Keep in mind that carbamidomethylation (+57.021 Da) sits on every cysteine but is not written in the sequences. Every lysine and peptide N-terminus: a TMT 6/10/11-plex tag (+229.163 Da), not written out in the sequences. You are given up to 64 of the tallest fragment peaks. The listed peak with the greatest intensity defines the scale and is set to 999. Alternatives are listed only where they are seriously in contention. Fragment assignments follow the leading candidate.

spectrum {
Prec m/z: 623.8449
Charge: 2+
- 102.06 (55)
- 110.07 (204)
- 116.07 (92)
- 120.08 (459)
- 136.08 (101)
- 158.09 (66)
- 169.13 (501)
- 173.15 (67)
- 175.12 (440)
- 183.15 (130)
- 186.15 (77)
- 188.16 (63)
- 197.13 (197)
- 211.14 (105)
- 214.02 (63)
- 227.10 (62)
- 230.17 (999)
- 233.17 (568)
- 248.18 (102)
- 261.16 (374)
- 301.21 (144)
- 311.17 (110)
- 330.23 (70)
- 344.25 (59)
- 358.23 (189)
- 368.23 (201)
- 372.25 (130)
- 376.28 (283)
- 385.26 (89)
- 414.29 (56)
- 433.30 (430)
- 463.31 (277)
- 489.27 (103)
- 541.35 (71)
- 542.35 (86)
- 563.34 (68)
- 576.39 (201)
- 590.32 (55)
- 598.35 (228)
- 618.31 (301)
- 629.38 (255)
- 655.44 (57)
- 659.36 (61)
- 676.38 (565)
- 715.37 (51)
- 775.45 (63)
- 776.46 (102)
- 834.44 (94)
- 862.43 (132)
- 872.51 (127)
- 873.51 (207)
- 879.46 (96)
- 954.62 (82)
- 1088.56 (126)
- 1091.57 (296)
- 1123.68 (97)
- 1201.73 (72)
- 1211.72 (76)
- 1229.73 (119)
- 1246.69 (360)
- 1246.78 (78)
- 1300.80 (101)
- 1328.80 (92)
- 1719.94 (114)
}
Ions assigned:
- imm(E), 102.06
- imm(F), 120.08
- y1-NH3, 158.09
- y1, 175.12
- tag ion, 230.17
- a1, 330.23
- b1, 358.23
- y3-NH3, 368.23
- y3, 385.26
- b2, 489.27
- a3, 590.32
- b3, 618.31
- y5, 629.38
- b4, 715.37
- a5, 834.44
- b5, 862.43
- prec, 1246.69
Interpretation: QMEPFPLR
Chance of being right: 0.98
Calculated mass: 1245.6743 Da; Cleavages seen: 6 of 7; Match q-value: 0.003; Protein match: Peptide deformylase, mitochondrial (PDF, Q9HBH1); Order taken from the database: P6-L7

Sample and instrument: The sample was sourced from Homo sapiens. Experimental condition: strain: iPSC line with NKX2-1 GFP and SFTPC tdTomato reporters; material: iPSC-derived alveolar epithelial type 2 cells; genotype: doxycycline-inducible KRAS G12D in AAVS1; extract: whole proteome; tmt mix: doxycycline vs vehicle. Digestion enzyme: trypsin. Instrument for these spectra: Q Exactive HF-X. Note that fragments of known charge are reported as if singly charged.